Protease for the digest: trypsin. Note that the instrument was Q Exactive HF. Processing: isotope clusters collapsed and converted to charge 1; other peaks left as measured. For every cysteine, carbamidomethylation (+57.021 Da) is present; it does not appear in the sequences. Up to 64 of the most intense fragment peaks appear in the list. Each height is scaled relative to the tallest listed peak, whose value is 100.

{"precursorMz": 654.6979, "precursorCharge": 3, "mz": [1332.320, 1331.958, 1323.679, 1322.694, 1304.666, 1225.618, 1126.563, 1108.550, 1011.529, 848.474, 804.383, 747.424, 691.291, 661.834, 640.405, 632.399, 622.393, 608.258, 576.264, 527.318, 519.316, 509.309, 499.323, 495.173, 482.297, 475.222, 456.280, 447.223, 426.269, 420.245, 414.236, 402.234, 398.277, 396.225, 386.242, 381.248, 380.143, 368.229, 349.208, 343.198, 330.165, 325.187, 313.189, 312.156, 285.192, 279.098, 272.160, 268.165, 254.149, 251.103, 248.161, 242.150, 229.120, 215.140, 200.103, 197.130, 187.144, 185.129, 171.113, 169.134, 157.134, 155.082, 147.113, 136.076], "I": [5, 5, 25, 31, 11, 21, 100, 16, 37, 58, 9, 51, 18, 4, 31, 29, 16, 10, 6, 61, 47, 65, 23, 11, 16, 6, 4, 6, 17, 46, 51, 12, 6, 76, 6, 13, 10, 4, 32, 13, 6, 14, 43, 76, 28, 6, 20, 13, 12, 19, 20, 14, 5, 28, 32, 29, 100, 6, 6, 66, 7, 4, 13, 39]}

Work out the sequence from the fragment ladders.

Precursor record: m/z 654.6979 | charge 3+ | neutral mass 1961.072 Da.

y ions, from the C-terminus, starting at water plus a proton (19.018):
y1 147.113: +128.095 = K
y2 248.161: +101.048 = T
y3 349.208: +101.047 = T
y4 420.245: +71.037 = A
y5 519.316: +99.071 = V
y6 632.399: +113.083 = L/I
y7 747.424: +115.025 = D
y8 848.474: +101.050 = T
y9 1011.529: +163.055 = Y
y10 1126.563: +115.034 = D
y11 1225.618: +99.055 = V
Spacing between the final y ion and MH+: 736.46 = a gap of unknown composition

Reading the b ions from the N-terminus, with a proton (1.007) as the start:
b2 215.140: +214.133 = a gap consistent with L/I + T
b3 272.160: +57.020 = G
b4 343.198: +71.038 = A
b5 414.236: +71.038 = A
b6 527.318: +113.082 = L/I
b7 640.405: +113.087 = L/I

From b 640.405, y 1225.618 and the neutral mass: 97.06 = P

So far the sequence reads <gap 214.133>GAALLPVDYTDLVATTK, with masses in place of the unread parts. I and L are not distinguished.

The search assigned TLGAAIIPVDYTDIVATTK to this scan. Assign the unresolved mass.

Gap 214.133 -> TL (214.132)
Peptide mass: 1961.072 Da (calculated).

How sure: 99%
Peaks accounted for: Y immonium (136.076) | y1 (147.113) | AI-CO internal (157.134) | LG internal (171.113) | AI internal (185.129) | a2 (187.144) | b2-H2O (197.130) | GAA internal (200.103) | b2 (215.140) | DI internal (229.120) | LGA internal (242.150) | y2 (248.161) | DY-CO internal (251.103) | b3-H2O (254.149) | b3 (272.160) | DY internal (279.098) | PVD internal (312.156) | LGAA internal (313.189) | b4-H2O (325.187) | TDI internal (330.165) | b4 (343.198) | y3 (349.208) | DYT internal (380.143) | a5 (386.242) | b5-H2O (396.225) | y4-H2O (402.234) | b5 (414.236) | y4 (420.245) | PVDY internal (475.222) | DYTD internal (495.173) | a6 (499.323) | b6-H2O (509.309) | y5 (519.316) | b6 (527.318) | PVDYT internal (576.264) | b7-H2O (622.393) | y6 (632.399) | b7 (640.405) | PVDYTD internal (691.291) | y7 (747.424) | y8 (848.474) | y9 (1011.529) | y10-H2O (1108.550) | y10 (1126.563) | y11 (1225.618) | y12-H2O (1304.666) | y12 (1322.694)